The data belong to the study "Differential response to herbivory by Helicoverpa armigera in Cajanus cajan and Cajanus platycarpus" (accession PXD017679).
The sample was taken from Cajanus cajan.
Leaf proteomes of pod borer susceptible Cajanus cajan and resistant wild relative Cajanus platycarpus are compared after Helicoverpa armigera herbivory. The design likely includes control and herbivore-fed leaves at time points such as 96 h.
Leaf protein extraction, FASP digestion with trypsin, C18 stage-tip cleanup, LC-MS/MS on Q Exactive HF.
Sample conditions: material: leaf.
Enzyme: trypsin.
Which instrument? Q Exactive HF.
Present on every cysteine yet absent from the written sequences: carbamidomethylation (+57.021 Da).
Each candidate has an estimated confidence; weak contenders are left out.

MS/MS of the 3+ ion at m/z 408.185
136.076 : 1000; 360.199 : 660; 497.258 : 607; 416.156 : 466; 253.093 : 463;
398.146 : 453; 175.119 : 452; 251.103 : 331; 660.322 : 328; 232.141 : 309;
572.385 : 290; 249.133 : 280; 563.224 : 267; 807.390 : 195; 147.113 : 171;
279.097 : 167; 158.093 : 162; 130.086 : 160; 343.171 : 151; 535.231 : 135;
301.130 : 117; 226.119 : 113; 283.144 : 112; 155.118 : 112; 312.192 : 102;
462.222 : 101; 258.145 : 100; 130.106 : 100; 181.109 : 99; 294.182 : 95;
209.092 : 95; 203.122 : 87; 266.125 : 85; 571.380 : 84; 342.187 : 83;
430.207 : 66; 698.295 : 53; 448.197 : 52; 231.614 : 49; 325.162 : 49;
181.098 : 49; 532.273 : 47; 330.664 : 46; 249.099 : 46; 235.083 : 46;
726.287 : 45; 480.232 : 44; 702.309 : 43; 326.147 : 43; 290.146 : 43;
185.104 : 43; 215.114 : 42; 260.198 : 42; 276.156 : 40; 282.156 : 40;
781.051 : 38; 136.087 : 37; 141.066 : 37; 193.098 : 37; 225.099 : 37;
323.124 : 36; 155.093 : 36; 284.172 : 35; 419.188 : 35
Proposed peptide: HDYFYHQGR [firm]
Modified residues: none | Molecular formula: C56H71N17O15 | Theoretical neutral mass: 1221.5316 Da
Peak assignments: Imm-Y 136.076; y1-NH3 158.093; y1 175.119; y2-NH3 215.114; a2 225.099; y2 232.141; b2-H2O 235.083; y4++ 249.133; int DY-CO 251.103; b2 253.093; int HQ 266.125; int DY 279.097; int YH 301.130; y5++ 330.664; y3-H2O 342.187; y3-NH3 343.171; y3 360.199; b3-H2O 398.146; b3 416.156; int FYH 448.197; y4-NH3 480.232; y4 497.258; a4 535.231; b4 563.224; y5 660.322; a5 698.295; b5 726.287; y6 807.390